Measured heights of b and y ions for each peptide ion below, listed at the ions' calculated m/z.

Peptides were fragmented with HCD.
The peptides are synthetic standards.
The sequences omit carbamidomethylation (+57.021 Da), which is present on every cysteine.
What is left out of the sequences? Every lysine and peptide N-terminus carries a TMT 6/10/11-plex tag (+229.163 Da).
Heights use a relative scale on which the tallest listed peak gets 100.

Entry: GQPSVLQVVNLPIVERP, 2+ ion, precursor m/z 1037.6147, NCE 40
1659.979 <19> y15
1562.927 <10> y14
1376.826 <18> y12
1364.810 <5> b11
1263.742 <21> y11
1251.726 <11> b10
1137.683 <7> b9
1135.683 <18> y10
1038.615 <18> b8
1036.615 <17> y9
939.546 <39> b7
937.547 <15> y8
823.504 <12> y7
811.488 <29> b6
710.420 <29> y6
698.403 <49> b5
613.367 <8> y5
599.335 <37> b4
512.303 <7> b3
500.283 <9> y4
415.250 <100> b2
401.214 <4> y3
287.192 <70> b1
272.172 <25> y2
116.071 <4> y1

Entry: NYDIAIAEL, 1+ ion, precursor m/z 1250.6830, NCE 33
1119.588 <14> b8
990.546 <20> b7
919.509 <41> b6
806.425 <85> b5
735.387 <42> b4
622.303 <100> b3
507.276 <10> b2
344.213 <15> b1

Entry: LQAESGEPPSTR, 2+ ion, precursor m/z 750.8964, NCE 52
944.489 <5> b7
830.400 <3> y8
815.446 <16> b6
758.425 <14> b5
671.393 <31> b4
557.304 <92> y5
542.350 <34> b3
471.313 <88> b2
460.251 <21> y4
363.199 <6> y3
343.254 <100> b1
276.167 <19> y2
175.119 <91> y1

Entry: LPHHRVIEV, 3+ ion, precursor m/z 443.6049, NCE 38
889.500 <3> y7
752.441 <22> y6
714.425 <2> b4
615.382 <12> y5
606.364 <10> b8(2+)
577.366 <24> b3
541.843 <15> b7(2+)
485.301 <24> b6(2+)
445.254 <1> y7(2+)
440.307 <23> b2
435.767 <54> b5(2+)
376.724 <4> y6(2+)
357.716 <4> b4(2+)
343.254 <100> b1
289.187 <6> b3(2+)
118.086 <17> y1

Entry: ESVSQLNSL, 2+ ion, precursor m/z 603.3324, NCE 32
1074.563 <1> b8
987.531 <17> b7
873.488 <45> b6
760.404 <100> b5
632.345 <29> b4
545.313 <41> b3
446.245 <13> b2
359.213 <4> b1
333.177 <6> y3
219.134 <29> y2
132.102 <5> y1

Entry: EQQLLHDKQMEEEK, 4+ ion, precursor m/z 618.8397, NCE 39
1093.584 <2> b7
1022.503 <5> y6
894.444 <11> y5
872.969 <10> y10(2+)
841.498 <29> b5
816.427 <31> y9(2+)
789.954 <2> b9(2+)
763.404 <21> y4
747.897 <29> y8(2+)
728.414 <57> b4
699.694 <1> b13(3+)
690.384 <33> y7(2+)
656.680 <2> b12(3+)
634.361 <22> y3
620.010 <1> y11(3+)
615.330 <100> b3
613.666 <9> b11(3+)
582.315 <5> y10(3+)
570.652 <4> b10(3+)
547.296 <13> b7(2+)
544.620 <14> y9(3+)
526.972 <22> b9(3+)
505.318 <25> y2
489.782 <8> b6(2+)
487.271 <34> b2
484.285 <13> b8(3+)
376.276 <28> y1
359.213 <18> b1